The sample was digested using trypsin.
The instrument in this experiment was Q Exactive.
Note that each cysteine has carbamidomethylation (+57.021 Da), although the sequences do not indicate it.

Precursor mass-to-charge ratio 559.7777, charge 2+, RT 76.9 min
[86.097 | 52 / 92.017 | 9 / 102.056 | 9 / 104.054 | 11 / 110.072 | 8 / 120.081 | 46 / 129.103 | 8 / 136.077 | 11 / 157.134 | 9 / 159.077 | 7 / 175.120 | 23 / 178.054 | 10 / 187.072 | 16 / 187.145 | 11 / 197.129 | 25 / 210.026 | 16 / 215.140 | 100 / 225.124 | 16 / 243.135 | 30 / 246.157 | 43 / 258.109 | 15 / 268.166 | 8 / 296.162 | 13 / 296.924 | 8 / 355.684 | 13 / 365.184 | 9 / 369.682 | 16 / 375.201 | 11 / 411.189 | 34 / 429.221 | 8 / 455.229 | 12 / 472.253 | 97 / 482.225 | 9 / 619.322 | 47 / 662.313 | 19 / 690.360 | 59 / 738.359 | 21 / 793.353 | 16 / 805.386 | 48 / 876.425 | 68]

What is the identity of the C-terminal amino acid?
Arginine, symbol R.

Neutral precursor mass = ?
1117.541 Da = 2 × (m/z − 1.00728).

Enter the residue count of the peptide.
The peptide is 10 residues long.

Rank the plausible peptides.
ELADAFPEAR 99%

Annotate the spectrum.
imm L/I	86.097
a1	102.056
imm F	120.081
internal-AD-28	159.077
y1	175.120
internal-AD	187.072
a2	215.140
b2-18	225.124
b2	243.135
y2	246.157
internal-ADA	258.109
b3-18	296.162
y3	375.201
b4-18	411.189
y4-17	455.229
y4	472.253
b5-18	482.225
y5	619.322
y6	690.360
y7	805.386
y8	876.425

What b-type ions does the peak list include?
b2.